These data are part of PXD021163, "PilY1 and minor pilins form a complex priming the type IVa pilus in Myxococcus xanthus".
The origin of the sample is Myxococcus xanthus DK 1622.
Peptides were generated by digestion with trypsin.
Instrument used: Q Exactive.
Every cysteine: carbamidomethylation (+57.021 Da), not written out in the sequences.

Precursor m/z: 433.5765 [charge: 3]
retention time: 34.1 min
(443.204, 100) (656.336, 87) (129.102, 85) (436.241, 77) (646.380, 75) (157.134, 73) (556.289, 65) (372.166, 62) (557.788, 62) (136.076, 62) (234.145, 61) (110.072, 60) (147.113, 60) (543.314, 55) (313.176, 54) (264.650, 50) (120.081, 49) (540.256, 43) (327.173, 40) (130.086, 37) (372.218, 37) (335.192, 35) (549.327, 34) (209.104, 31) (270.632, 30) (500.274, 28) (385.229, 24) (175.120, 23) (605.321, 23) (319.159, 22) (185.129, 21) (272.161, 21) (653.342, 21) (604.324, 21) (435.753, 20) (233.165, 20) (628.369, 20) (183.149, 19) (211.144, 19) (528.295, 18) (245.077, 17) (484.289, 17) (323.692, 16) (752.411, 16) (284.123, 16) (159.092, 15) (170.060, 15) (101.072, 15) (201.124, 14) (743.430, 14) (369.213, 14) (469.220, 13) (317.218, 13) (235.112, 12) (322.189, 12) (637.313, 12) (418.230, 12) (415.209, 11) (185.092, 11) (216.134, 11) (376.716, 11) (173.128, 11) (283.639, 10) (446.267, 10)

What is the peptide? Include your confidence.
#1 AYHAIPPLTTSK (confidence 0.99)

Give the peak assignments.
443.204 → b4
129.102 → y1-18
436.241 → y4
646.380 → y6
157.134 → int AI-28
556.289 → b5
372.166 → b3
136.076 → immonium Y
234.145 → y2
110.072 → immonium H
147.113 → y1
327.173 → b6^2+
130.086 → y1-17
372.218 → y7^2+
335.192 → y3
549.327 → y5
209.104 → int HA
500.274 → int PLTTS
185.129 → int AI
653.342 → b6
628.369 → y6-18
183.149 → int IP-28
211.144 → int IP
528.295 → a5
323.692 → y6^2+
743.430 → y7
322.189 → int HAI
418.230 → y4-18
415.209 → a4
216.134 → y2-18

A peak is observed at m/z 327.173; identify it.
m/z 327.173 is due to b6^2+, that is, the first 6 residues (AYHAIP), charge 2+.

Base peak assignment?
Ion b4 is the peak at m/z 443.204: the first 4 residues (AYHA), charge 1+.